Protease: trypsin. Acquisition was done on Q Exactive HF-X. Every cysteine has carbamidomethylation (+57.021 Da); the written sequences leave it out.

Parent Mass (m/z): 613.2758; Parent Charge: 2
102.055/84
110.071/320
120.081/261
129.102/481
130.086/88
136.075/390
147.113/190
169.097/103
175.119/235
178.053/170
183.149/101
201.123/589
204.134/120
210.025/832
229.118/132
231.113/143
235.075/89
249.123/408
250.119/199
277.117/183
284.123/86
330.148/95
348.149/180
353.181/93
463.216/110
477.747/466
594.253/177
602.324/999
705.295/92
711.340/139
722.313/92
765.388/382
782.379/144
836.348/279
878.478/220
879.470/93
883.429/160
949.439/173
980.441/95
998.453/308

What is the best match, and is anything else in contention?
  EFINQMDGSGK (confidence 90%)

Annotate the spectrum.
102.055 a1, 120.081 immonium F, 129.102 y1-H2O, 130.086 y1-NH3, 147.113 y1, 204.134 y2, 249.123 a2, 277.117 b2, 463.216 y5, 594.253 y6, 722.313 y7, 836.348 y8, 949.439 y9

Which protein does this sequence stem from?
Coiled-coil domain-containing protein 81 (DPMN_044994, A0A9D4D481, Dreissena polymorpha), residues 169 to 179.

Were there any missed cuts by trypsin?
No site was missed.

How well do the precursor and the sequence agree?
Error -6.1 ppm vs. calculated m/z 613.2795.

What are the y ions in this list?
y1, y2, y5, y6, y7, y8 and y9.